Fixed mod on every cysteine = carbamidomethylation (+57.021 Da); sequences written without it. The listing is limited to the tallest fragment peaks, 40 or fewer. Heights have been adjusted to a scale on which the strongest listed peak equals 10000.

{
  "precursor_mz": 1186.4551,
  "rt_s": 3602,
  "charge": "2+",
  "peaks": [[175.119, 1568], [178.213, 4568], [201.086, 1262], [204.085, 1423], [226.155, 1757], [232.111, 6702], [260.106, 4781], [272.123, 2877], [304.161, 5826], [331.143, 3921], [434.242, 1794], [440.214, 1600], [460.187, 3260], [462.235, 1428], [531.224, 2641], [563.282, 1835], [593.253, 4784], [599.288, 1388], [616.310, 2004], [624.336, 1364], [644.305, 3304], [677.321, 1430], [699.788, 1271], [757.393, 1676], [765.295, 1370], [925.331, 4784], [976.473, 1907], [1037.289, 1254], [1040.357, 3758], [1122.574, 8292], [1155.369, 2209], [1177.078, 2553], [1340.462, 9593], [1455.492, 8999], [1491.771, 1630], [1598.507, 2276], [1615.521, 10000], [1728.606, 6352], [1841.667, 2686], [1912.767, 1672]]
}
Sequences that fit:
* CVAEALLCN(deam)GQDDCGDSSDER 0.99
Formula: C89H142N28O42S3; Calculated monoisotopic mass: 2370.8999 Da; Precursor mass error: -1.8 ppm; Cleavages seen: 14 of 20; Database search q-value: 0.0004; From protein: Prolow-density lipoprotein receptor-related protein 1 (LRP1, Q07954); Location: 2917-2937; Species: Homo sapiens; Neutral mass: 2370.896 Da; Stretches of unproven order: C1-V2, G10-D12, G15-D16, S17-D19
Annotation: 1615.52 -> y14; 1340.46 -> y12; 1455.49 -> y13; 232.11 -> a2; 1728.61 -> y15; 304.16 -> y2; 593.25 -> y5; 925.33 -> y8; 260.11 -> b2; 331.14 -> b3; 1040.36 -> y9; 644.31 -> b6; 460.19 -> b4; 272.12 -> internal AEA; 531.22 -> b5; 1598.51 -> y14-17; 616.31 -> a6; 757.39 -> b7; 175.12 -> y1; 765.30 -> y7; 201.09 -> internal AE

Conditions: Sample species: Homo sapiens. Proteolysis: trypsin. The instrument was Orbitrap Fusion Lumos.